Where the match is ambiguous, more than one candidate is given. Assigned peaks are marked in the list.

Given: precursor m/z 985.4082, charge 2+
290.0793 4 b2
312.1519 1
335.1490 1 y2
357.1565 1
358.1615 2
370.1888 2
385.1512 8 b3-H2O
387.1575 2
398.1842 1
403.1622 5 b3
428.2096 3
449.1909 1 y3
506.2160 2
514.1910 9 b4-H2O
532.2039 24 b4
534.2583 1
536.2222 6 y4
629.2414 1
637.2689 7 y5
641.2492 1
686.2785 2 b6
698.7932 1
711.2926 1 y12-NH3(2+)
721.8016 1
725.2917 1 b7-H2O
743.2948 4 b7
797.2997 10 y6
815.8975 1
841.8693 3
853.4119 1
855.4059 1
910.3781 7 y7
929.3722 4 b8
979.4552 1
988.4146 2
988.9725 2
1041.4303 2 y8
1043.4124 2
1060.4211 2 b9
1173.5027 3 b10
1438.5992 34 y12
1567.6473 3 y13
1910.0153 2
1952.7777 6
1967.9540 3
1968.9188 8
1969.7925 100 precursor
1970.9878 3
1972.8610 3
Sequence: EC(cam)LEPGGWMLC(cam)TSNC(cam)R
Match confidence: 90%
Elemental formula: C79H124N24O27S4; Calculated mass: 1968.7951 Da; Bonds covered: 12 of 15; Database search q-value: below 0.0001; Protein match: S-adenosylmethionine-dependent methyltransferase domain-containing protein (Amuc_1977, B2UNS4); Protein positions: 239-254; Protein's organism: Akkermansia muciniphila; Order taken from the database: E1-C2, P5-G6, C15-R16

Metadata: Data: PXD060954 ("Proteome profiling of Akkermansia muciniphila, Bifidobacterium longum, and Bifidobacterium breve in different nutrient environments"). Species sampled: Akkermansia muciniphila ATCC BAA-835. Sample details: strain: ATCC BAA-835; treatment: monoculture; medium: BHI base medium; material: cell pellet; time: 24 h. Digestion: trypsin. Spectra from timsTOF Pro.